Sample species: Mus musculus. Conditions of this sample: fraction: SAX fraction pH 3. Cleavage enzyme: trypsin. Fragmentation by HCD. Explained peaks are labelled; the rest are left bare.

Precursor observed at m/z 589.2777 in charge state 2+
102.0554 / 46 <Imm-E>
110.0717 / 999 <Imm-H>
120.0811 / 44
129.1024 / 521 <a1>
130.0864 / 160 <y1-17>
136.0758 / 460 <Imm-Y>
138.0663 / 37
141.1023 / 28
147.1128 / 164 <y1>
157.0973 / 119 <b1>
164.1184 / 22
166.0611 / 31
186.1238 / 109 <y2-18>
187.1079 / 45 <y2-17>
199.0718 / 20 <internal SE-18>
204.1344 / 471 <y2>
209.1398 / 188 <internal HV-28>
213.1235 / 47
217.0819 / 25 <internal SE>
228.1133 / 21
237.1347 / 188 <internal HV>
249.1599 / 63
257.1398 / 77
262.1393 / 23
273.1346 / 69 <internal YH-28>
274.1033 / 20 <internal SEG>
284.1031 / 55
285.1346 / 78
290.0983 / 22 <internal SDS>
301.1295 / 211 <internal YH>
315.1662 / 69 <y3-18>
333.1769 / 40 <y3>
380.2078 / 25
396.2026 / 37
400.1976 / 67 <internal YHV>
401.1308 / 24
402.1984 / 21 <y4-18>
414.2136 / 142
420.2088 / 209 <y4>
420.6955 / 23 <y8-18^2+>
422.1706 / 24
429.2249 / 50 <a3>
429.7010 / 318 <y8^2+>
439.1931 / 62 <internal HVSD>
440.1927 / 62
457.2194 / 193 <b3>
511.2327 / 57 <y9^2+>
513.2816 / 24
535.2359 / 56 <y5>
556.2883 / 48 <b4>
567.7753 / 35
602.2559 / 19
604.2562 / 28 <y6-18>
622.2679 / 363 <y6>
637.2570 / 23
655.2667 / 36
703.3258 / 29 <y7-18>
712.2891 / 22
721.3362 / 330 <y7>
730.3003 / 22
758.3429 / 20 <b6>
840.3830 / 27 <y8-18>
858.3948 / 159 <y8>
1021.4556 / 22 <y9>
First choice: (+43.01)-LYHVSDSEGK 0.90
PTMs: carbamylation on the N-terminus | Molecular formula: C50H76N14O19 | Precursor error: -0.2 ppm | Bonds covered: 9 of 9 | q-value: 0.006 | Source protein: Villin-1 (Vil1, Q62468) | Position in protein: 255-264